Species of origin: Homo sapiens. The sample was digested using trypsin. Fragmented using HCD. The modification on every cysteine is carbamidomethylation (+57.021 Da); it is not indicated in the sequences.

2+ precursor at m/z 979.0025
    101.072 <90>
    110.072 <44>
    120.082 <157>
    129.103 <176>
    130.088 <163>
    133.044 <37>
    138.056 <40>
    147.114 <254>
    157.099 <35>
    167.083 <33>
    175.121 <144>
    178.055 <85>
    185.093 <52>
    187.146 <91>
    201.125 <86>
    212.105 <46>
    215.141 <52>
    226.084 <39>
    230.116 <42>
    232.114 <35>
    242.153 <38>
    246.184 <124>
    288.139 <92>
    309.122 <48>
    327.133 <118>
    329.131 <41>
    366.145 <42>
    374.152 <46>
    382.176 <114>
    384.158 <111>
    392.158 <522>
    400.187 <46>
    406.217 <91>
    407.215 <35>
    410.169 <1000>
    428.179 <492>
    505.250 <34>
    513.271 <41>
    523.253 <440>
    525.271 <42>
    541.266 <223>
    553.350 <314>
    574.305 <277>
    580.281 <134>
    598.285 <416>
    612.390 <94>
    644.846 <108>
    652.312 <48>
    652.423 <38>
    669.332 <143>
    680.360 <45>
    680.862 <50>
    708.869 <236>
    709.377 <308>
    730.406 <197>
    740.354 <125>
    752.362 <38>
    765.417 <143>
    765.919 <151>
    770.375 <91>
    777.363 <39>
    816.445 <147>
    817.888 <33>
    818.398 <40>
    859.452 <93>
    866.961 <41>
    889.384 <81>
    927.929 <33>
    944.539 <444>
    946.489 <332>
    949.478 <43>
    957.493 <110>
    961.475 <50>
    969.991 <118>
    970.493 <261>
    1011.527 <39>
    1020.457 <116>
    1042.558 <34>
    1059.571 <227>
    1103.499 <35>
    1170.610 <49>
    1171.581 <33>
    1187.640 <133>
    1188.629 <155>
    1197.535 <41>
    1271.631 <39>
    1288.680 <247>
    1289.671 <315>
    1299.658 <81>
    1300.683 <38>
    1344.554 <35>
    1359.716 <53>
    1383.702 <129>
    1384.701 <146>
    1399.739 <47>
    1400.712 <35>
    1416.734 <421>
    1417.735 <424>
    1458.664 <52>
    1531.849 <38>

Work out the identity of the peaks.
101.072 (immonium Q), 129.103 (y1-H2O), 130.088 (y1-NH3), 133.044 (immonium C(cam)), 147.114 (y1), 187.146 (internal TL-CO), 201.125 (internal LS), 212.105 (internal TQ-H2O), 215.141 (internal TL), 226.084 (b2), 230.116 (internal TQ), 242.153 (internal QL), 246.184 (y2), 309.122 (b3-H2O), 327.133 (b3), 329.131 (internal PAC), 400.187 (a4), 406.217 (y3), 410.169 (b4-H2O), 428.179 (b4), 513.271 (a5), 523.253 (b5-H2O), 541.266 (b5), 574.305 (y5), 580.281 (b6-H2O), 598.285 (b6), 644.846 (y11^2), 669.332 (b7), 680.360 (y12^2), 680.862 (y12^2 M+1), 708.869 (y13^2), 709.377 (y13^2 M+1), 730.406 (y6), 752.362 (b8-H2O), 765.417 (y14^2), 765.919 (y14^2 M+1), 770.375 (b8), 859.452 (y7), 946.489 (y8), 969.991 (precursor-H2O^2), 970.493 (precursor-NH3^2), 1011.527 (b10), 1042.558 (y9-NH3), 1059.571 (y9), 1170.610 (y10-NH3), 1187.640 (y10), 1271.631 (y11-NH3), 1288.680 (y11), 1359.716 (y12), 1383.702 (b13), 1384.701 (b13 M+1), 1399.739 (y13-NH3), 1416.734 (y13), 1417.735 (y13 M+1)

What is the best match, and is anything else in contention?
1. [-17.0265]-QNTTLGATQLSERPACVK 0.99